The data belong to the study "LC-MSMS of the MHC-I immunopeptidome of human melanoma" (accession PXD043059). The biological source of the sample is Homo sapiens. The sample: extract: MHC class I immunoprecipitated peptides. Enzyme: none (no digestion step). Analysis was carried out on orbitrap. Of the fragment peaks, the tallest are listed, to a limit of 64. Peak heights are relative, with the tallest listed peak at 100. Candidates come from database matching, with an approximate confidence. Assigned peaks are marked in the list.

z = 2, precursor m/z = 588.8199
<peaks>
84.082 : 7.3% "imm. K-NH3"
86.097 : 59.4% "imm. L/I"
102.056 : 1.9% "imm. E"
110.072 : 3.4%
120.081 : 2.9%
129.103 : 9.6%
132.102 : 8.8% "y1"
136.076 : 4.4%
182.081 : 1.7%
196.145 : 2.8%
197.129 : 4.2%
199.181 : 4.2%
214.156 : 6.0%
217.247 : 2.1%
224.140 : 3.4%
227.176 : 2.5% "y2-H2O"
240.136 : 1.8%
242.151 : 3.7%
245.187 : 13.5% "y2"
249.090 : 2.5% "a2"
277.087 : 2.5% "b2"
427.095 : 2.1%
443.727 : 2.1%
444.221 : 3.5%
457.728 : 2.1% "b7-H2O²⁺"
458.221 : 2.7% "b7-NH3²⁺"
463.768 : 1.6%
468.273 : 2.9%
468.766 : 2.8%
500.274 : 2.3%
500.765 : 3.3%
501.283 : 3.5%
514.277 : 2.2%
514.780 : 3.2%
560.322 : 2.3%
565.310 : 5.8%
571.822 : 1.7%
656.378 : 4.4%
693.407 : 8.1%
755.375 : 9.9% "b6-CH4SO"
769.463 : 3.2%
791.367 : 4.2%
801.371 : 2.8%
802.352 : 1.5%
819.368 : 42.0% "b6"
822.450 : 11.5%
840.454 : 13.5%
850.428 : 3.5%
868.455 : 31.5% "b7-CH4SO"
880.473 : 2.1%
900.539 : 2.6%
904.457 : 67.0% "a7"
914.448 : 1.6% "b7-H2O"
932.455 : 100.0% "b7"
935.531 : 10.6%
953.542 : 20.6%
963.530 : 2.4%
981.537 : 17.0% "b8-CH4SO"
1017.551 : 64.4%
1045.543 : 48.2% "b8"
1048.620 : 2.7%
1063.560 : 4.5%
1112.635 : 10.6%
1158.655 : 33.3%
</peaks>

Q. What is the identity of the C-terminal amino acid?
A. Leucine or isoleucine, L/I.

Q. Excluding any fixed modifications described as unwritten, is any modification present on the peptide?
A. Yes, specifically oxidation on M1.

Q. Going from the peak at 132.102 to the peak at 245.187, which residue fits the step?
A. Here the gap is 113.085, a match for leucine or isoleucine (L/I) with its residue mass of 113.084.

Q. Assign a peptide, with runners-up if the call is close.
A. M[+15.9949]EKREEIII
Reliability: 99%

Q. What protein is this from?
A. Zinc finger CCCH domain-containing protein 13 (ZC3H13, Q5T200), residues 185 to 193.

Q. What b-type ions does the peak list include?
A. b2, b6, b7 and b8.

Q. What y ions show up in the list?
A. y1 and y2.

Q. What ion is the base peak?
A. m/z 932.455 corresponds to b7, i.e. the first 7 residues (MEKREEI), charge 1+.